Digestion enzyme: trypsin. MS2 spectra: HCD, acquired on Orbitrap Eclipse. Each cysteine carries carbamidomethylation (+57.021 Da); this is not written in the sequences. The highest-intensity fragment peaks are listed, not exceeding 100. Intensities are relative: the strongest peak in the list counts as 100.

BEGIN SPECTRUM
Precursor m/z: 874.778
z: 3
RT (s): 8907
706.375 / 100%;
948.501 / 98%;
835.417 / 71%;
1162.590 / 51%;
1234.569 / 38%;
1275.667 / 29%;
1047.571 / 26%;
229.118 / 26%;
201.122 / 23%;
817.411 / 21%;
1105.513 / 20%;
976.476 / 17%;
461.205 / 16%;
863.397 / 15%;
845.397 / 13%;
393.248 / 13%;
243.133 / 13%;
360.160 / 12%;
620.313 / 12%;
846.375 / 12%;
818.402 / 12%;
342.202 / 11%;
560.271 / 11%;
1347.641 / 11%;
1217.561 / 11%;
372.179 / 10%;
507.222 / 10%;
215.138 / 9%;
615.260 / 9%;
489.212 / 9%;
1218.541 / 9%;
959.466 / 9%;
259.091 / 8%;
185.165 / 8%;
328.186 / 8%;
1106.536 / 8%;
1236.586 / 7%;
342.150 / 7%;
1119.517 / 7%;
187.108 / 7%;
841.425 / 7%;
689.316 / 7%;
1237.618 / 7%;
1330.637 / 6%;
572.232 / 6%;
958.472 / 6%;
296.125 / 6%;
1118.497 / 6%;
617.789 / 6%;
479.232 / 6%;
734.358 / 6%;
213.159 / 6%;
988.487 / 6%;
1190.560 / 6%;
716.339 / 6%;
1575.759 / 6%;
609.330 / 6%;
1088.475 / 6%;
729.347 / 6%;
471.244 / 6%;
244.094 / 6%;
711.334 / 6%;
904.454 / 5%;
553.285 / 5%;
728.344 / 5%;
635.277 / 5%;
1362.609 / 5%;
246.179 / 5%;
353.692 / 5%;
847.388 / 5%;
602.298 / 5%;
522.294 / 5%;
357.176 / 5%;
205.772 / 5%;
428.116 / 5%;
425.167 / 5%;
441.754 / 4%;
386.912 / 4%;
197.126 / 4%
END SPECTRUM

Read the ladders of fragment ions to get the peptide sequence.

The precursor sits at m/z 874.778 with charge 3+, so the neutral mass is 2621.312 Da.

The y ions, taken from the C-terminus, build up from water plus a proton (19.018):
y2 246.179: +227.161 = tentatively K + V, order unknown
y3 393.248: +147.069 = F
y4 522.294: +129.046 = E
y5 609.330: +87.036 = S
y6 706.375: +97.045 = P
y7 835.417: +129.042 = E
y8 948.501: +113.084 = L/I
y9 1047.571: +99.070 = V
y10 1162.590: +115.019 = D
y11 1275.667: +113.077 = L/I
From the end of the y ladder to the whole peptide (MH+): 1346.65 = a gap (residues unknown)

b ions: N-terminus first, starting mass one proton (1.007):
b2 229.118: +228.111 = tentatively D + L/I, or E + V, or M + P, order unknown
b3 360.160: +131.042 = M
b4 507.222: +147.062 = F
b5 620.313: +113.091 = L/I
b6 734.358: +114.045 = N
b7 863.397: +129.039 = E
b8 976.476: +113.079 = L/I
b9 1105.513: +129.037 = E
b10 1234.569: +129.056 = E
b11 1347.641: +113.072 = L/I
b13 1575.759: +228.118 = tentatively D + L/I, or E + V, order unknown

Result: [228.111 Da]MFLNELEELLDVLEPSEF[227.161 Da], incomplete where a mass is shown. L is written for L/I.

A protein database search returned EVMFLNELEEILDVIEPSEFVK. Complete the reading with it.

Gap 228.111 -> EV (228.111)
Gap 227.161 -> VK (227.163)
The whole peptide comes to 2621.319 Da, against 2621.312 measured.

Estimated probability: 99%
Explained peaks:
246.179	y2+
393.248	y3+
197.126	y3++
522.294	y4+
609.330	y5+
706.375	y6+
353.692	y6++
835.417	y7+
948.501	y8+
1047.571	y9+
1162.590	y10+
1275.667	y11+
229.118	b2+
360.160	b3+
507.222	b4+
620.313	b5+
734.358	b6+
863.397	b7+
976.476	b8+
1105.513	b9+
1234.569	b10+
1347.641	b11+
1575.759	b13+
817.411	y7-H2O+
818.402	y7-NH3+
342.150	b3-H2O+
489.212	b4-H2O+
602.298	b5-H2O+
716.339	b6-H2O+
845.397	b7-H2O+
846.375	b7-NH3+
958.472	b8-H2O+
959.466	b8-NH3+
1217.561	b10-NH3+
1330.637	b11-NH3+
201.122	a2+
479.232	a4+
185.165	int(VI-CO)
213.159	int(VI)
215.138	int(EL-CO)
243.133	int(EL)
244.094	int(NE)
259.091	int(EE)
328.186	int(LDV)
342.202	int(ILD)
357.176	int(LNE)
372.179	int(ELE)
461.205	int(PSEF)
471.244	int(EILD)
560.271	int(PSEFV)